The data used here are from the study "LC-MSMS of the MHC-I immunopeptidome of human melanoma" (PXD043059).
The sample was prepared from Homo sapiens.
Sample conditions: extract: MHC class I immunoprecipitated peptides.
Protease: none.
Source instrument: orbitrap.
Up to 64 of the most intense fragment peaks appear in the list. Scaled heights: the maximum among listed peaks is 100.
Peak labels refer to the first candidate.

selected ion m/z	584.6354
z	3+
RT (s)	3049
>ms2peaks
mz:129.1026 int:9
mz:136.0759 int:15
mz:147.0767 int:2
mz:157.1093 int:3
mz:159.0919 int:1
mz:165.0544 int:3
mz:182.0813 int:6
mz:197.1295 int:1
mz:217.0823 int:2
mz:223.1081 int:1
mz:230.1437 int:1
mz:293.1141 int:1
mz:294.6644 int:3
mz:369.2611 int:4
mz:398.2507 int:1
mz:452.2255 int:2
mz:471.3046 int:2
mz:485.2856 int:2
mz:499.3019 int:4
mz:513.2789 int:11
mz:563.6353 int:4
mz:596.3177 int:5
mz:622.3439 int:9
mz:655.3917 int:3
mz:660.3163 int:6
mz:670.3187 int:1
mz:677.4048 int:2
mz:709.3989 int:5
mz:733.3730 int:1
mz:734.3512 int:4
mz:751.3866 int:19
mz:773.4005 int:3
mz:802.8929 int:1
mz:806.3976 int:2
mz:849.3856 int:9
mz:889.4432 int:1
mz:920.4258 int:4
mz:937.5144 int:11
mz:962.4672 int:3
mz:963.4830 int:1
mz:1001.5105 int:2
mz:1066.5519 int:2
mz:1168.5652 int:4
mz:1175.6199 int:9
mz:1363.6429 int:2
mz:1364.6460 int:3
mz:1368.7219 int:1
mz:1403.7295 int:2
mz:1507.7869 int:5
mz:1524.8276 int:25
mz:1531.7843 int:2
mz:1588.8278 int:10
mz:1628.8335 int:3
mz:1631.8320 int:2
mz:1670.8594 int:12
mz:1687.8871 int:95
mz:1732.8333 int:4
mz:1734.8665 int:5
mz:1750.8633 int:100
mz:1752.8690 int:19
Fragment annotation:
182.0813 → y1 +Y
622.3439 → y4 +QRR
751.3866 → y5 +E
398.2507 → b3 +RQL
513.2789 → b4 +D
660.3163 → b5 +M[Oxidation]
773.4005 → b6 +I
1001.5105 → b8 +LD
733.3730 → y5-H2O
849.3856 → y6-NH3
962.4672 → y7-NH3
1175.6199 → y9-CH4SO
1403.7295 → y11-CH4SO
1531.7843 → y12-CH4SO
596.3177 → b5-CH4SO
709.3989 → b6-CH4SO
937.5144 → b8-CH4SO
1066.5519 → b9-CH4SO
485.2856 → a4
136.0759 → imm. Y
Ranking:
1. RQLDM[Oxidation]ILDEQRRY - 0.99
Elemental formula: C73H122N24O24S | Monoisotopic mass: 1750.8785 Da | Intensity explained: 26% | Bond coverage: 7 of 12 | Source protein: Protein ERGIC-53 (LMAN1, P49257) | Order not shown by the fragments: R1-L3, L7-D8, Q10-R12